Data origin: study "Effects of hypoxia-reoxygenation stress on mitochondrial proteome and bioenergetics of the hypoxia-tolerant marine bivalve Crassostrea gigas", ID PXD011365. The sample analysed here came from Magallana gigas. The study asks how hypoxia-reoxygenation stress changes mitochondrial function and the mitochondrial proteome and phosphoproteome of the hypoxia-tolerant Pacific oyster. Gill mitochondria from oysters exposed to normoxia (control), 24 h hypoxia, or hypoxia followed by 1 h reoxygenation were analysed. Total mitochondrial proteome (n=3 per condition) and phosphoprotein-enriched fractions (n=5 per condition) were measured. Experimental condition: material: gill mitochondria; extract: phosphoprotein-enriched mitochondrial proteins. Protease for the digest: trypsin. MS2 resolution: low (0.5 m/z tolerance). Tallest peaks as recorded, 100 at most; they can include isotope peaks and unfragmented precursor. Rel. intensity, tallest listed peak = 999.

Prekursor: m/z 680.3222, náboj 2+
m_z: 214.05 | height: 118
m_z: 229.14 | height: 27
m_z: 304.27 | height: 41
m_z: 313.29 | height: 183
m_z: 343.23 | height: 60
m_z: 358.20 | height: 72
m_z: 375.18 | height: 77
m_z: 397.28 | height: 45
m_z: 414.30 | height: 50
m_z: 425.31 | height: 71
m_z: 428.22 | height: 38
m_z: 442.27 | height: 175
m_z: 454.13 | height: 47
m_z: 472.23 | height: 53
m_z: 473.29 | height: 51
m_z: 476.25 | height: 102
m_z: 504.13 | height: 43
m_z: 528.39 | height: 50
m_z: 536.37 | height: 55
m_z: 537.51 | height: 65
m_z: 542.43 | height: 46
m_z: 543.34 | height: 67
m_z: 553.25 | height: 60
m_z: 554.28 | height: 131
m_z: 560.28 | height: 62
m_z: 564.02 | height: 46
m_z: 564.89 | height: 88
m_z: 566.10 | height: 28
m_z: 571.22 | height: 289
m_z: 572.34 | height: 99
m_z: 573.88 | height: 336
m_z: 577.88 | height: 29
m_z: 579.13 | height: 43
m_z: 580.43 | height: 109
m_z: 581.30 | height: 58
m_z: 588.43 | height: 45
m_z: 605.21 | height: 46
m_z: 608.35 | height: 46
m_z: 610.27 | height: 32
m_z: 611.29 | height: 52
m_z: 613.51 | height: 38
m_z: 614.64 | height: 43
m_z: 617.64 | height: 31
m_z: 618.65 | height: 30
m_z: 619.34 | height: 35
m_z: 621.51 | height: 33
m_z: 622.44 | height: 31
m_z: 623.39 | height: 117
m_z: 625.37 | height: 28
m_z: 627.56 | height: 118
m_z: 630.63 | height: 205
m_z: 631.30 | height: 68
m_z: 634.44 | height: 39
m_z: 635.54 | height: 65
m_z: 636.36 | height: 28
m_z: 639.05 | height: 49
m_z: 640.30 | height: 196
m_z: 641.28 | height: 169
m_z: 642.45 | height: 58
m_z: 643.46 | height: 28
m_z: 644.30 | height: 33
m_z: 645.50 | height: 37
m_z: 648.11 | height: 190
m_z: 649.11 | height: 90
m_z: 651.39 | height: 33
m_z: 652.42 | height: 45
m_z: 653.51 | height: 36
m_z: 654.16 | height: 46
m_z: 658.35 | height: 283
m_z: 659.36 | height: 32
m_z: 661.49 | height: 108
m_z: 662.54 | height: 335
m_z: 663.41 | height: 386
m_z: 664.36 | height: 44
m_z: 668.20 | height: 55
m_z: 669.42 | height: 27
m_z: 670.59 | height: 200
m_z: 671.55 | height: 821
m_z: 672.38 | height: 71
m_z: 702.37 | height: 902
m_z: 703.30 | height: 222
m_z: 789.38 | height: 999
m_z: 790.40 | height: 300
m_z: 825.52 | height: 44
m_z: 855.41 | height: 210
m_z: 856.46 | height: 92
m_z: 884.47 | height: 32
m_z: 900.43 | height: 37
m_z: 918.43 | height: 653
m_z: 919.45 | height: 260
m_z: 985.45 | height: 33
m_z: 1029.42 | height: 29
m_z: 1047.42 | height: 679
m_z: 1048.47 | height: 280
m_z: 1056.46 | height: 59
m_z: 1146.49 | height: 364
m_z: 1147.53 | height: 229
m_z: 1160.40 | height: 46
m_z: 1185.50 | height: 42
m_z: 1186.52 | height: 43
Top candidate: VNVEESPETAER - 99%
Mass error: -1.1 ppm | Explained intensity: 65% | Bonds covered: 10 of 11 | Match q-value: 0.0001 | Source protein: Thioredoxin domain-containing protein (A0A8W8P7F8) | Precursor neutral mass: 1358.630 Da
Interpreted peaks: 789.38 is y7 | 702.37 is y6 | 671.55 is p-H2O++ | 1047.42 is y9 | 918.43 is y8 | 1146.49 is y10 | 573.88 is y10++ | 790.40 is y7 isotope | 571.22 is b5 | 658.35 is b6 | 1048.47 is y9 isotope | 919.45 is y8 isotope | 1147.53 is y10 isotope | 703.30 is y6 isotope | 640.30 is b6-H2O | 313.29 is b3 | 442.27 is b4 | 554.28 is b5-NH3 | 214.05 is b2 | 476.25 is y4 | 572.34 is b5 isotope | 564.89 is y10-H2O++ | 375.18 is y3 | 358.20 is y3-NH3 | 543.34 is a5 | 553.25 is b5-H2O | 1056.46 is b10 | 414.30 is a4 | 605.21 is y5 | 1185.50 is b11 | 304.27 is y2 | 900.43 is y8-H2O | 985.45 is b9 | 659.36 is b6 isotope | 884.47 is b8 | 1029.42 is y9-H2O